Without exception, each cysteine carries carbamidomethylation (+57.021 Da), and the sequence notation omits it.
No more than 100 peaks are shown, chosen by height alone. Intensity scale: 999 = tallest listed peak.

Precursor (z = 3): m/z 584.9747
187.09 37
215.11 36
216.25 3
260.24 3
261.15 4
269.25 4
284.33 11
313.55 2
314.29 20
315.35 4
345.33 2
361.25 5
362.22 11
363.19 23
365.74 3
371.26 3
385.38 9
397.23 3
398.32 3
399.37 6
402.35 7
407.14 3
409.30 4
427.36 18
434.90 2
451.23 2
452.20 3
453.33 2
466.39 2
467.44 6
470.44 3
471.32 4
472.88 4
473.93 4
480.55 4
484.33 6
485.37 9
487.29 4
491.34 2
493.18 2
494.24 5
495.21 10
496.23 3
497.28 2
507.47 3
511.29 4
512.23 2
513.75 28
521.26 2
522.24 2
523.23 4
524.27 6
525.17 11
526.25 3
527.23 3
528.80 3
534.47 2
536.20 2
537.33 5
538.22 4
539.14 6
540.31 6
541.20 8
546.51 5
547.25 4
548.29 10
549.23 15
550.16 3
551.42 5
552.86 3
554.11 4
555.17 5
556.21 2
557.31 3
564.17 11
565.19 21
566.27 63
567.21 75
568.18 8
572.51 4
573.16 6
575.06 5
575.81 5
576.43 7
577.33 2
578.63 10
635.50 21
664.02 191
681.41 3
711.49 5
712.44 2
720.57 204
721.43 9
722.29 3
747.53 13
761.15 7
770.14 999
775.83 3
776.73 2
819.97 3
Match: TIVLGVNDHDINSDLK (confidence 0.90)
Mods: none | Elemental formula: C75H125N21O27 | Precursor mass error: -1.8 ppm | Explained intensity: 71% | Source protein: Glyceraldehyde-3-phosphate dehydrogenase (gap, P46795) | Location: 131-146 | Order not shown by the fragments: T1-I2, V6-K16
Ion assignments:
  187.09 a2
  215.11 b2
  314.29 b3
  513.75 y14³⁺
  635.50 y11²⁺
  664.02 y12²⁺
  720.57 y13²⁺
  770.14 y14²⁺

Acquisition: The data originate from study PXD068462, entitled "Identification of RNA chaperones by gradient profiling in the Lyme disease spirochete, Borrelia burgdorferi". The sample analysed here came from Borreliella burgdorferi. Recorded for this sample: run type: fraction series; strain: B31-5A4; material: cell lysate; medium: BSK-II medium; extract: glycerol gradient 10-40% fraction; fraction: fraction 3. Protease used: trypsin. Spectra were recorded on LTQ Orbitrap Velos using CID fragmentation. Expect fragment mass errors of up to 0.5 m/z.